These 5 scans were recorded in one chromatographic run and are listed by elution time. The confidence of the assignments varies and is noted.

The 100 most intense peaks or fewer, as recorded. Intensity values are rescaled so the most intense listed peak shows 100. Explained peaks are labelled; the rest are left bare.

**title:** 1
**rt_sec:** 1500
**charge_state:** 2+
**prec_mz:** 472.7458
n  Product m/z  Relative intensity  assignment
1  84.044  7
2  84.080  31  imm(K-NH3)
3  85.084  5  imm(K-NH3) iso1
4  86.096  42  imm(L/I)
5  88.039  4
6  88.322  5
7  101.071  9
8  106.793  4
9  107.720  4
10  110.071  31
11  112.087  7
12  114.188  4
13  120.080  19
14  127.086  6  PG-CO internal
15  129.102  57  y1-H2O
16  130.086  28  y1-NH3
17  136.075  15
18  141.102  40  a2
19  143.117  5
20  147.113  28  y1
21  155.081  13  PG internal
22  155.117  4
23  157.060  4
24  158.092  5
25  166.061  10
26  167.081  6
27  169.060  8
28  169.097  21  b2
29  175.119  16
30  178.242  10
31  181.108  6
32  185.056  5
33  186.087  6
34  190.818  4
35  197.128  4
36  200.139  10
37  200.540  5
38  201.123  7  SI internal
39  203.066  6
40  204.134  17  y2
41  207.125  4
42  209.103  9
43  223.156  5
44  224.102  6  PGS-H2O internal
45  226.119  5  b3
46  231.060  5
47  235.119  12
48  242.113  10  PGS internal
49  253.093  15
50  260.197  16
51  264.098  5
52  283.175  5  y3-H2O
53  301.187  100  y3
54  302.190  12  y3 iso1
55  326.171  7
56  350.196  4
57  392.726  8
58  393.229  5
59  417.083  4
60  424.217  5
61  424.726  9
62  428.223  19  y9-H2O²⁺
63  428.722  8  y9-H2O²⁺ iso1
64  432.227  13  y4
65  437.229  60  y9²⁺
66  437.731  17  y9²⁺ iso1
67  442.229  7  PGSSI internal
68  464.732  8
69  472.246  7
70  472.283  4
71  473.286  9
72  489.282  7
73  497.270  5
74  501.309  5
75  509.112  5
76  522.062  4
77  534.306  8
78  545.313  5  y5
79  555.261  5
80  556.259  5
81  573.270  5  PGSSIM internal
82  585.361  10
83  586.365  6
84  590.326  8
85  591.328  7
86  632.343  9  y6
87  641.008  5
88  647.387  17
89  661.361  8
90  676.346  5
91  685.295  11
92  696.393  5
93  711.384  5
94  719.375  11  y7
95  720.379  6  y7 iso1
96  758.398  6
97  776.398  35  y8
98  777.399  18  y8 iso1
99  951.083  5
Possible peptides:
1. APGSSIMPGK, probability 99%
Error: -2.8 ppm
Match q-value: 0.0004

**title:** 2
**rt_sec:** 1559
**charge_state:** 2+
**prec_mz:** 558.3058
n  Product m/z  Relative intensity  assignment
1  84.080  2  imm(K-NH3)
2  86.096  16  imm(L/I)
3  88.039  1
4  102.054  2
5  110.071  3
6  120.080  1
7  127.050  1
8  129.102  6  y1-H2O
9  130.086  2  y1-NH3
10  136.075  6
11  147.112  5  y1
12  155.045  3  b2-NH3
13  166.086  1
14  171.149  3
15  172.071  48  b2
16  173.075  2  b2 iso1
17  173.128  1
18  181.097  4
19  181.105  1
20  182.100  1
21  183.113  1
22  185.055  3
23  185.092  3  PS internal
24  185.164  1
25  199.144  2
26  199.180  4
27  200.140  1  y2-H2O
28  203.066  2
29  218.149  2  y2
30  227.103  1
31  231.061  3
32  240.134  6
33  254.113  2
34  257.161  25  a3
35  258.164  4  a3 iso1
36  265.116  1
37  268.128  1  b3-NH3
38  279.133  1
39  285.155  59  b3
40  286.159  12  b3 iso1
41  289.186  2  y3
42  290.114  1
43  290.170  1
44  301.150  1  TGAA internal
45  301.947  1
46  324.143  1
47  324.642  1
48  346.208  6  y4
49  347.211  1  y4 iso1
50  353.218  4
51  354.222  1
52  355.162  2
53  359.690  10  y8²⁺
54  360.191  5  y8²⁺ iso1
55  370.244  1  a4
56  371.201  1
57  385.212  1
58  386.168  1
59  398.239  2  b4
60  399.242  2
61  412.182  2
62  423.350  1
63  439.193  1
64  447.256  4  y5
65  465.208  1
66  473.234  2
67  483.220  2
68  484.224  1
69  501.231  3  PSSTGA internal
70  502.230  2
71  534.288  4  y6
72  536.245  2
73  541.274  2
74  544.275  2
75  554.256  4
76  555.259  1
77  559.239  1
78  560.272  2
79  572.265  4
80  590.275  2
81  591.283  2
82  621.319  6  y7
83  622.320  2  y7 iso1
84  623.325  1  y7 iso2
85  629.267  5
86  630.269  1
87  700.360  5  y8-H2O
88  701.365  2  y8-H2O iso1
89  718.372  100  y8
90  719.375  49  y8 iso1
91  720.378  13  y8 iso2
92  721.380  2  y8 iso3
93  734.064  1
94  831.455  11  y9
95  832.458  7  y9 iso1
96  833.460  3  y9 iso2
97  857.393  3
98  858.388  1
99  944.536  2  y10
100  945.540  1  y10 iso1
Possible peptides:
1. GNIIPSSTGAAK, probability 99%
Error: -1.1 ppm
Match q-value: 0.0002

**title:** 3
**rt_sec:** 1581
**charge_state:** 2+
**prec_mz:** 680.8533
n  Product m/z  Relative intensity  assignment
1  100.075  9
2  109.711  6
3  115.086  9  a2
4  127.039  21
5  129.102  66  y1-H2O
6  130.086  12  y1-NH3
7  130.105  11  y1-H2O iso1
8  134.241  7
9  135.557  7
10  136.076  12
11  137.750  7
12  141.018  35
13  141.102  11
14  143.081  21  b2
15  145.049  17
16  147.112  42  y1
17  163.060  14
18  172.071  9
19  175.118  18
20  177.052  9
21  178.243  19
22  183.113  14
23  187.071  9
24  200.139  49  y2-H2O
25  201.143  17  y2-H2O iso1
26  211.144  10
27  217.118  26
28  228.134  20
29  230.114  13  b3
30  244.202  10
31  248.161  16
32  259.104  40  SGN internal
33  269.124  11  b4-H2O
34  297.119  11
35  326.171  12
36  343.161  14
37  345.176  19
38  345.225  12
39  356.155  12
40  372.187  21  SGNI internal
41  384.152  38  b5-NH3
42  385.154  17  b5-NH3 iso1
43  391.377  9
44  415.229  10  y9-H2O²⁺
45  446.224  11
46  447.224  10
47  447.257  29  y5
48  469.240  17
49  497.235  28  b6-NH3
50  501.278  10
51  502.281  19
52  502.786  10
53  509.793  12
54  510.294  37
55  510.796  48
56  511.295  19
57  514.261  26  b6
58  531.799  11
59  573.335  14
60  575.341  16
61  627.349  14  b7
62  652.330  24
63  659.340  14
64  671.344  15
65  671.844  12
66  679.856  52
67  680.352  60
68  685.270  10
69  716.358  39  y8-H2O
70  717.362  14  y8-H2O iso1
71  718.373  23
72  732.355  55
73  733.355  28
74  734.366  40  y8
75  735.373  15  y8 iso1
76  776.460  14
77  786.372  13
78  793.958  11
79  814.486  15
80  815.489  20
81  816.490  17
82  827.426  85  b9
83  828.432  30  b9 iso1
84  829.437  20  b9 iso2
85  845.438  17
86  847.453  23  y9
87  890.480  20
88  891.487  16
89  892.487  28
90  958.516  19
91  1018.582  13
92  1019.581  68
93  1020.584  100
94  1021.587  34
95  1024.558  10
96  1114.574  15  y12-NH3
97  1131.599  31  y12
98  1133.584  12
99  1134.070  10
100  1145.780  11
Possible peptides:
1. AASGNIIP[Oxidation]SSTGAAK, probability 35%

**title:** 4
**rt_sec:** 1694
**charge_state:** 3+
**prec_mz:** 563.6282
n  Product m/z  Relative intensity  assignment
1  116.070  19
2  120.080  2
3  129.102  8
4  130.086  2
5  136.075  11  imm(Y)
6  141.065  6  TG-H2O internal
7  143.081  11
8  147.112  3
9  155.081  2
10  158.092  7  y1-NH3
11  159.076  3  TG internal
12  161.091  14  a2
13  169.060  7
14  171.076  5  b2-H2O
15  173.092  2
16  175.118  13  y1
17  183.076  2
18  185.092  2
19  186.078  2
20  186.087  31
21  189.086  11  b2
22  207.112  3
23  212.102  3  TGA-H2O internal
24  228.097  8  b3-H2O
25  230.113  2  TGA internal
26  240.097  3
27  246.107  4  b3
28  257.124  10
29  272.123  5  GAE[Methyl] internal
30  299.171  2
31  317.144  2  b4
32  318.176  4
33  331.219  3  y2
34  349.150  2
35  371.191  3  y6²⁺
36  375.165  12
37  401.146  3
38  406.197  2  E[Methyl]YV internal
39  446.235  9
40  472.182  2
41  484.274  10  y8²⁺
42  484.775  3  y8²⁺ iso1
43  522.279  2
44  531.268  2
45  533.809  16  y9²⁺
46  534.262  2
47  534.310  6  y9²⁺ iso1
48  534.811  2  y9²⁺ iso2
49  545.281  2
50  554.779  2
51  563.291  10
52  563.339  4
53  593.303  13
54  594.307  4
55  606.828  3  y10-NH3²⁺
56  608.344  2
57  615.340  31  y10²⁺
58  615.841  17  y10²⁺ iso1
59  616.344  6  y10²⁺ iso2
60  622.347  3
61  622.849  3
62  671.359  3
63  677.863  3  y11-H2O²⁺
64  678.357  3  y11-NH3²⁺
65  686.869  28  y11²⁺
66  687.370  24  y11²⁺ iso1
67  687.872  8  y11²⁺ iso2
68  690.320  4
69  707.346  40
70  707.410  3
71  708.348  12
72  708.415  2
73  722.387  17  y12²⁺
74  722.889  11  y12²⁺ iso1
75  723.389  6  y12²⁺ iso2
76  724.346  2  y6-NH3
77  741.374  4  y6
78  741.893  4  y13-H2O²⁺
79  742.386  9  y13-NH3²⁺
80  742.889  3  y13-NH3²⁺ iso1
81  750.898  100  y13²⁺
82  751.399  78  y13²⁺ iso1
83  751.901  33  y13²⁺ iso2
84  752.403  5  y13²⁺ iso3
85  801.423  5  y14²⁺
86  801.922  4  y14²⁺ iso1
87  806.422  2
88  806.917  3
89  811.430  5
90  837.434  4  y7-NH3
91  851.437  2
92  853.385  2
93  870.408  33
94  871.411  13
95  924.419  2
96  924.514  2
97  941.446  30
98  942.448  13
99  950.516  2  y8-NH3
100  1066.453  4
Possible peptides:
1. STGAE[Methyl]YVILGHSERR, probability 90%
Error: -0.8 ppm
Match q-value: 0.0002
Protein match: Triosephosphate isomerase (tpiA, A0A2M8TS90)
Residues: 539-553

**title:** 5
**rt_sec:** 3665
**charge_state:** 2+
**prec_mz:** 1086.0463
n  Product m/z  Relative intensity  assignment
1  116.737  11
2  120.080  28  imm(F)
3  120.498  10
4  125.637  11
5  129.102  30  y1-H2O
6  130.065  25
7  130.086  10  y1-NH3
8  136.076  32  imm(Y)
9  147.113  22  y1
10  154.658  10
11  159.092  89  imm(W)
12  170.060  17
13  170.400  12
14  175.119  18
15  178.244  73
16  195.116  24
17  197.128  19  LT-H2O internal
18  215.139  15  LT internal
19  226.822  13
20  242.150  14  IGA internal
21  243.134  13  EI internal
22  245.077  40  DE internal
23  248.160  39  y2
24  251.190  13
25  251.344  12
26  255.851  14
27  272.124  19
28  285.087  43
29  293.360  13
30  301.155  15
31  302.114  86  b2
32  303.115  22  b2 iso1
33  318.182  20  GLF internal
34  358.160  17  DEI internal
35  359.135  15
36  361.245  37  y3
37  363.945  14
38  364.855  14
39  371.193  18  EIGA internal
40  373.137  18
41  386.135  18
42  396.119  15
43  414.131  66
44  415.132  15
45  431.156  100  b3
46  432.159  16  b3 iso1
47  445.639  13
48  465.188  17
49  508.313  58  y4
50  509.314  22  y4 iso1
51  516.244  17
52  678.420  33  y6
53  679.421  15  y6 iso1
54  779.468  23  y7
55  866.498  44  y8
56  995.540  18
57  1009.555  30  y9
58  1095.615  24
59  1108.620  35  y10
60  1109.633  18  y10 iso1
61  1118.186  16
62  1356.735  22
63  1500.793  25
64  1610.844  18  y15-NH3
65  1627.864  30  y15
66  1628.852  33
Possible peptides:
1. WDEIGAEYVVE[Methyl]STGLFLTK, probability 55%
2. WDEIGAE[Methyl]YVVESTGLFLTK, probability 35%
Same sequence; the site is what is uncertain.

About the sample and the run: In terms of species, the sample is from Prevotella intermedia ATCC 25611 = DSM 20706. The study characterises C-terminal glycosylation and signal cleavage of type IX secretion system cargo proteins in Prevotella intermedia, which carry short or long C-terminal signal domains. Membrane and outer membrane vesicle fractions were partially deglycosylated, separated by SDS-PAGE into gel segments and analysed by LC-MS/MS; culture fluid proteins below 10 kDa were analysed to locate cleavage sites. Enzyme used for proteolysis: trypsin. Tandem mass spectra were obtained on Orbitrap Fusion Lumos.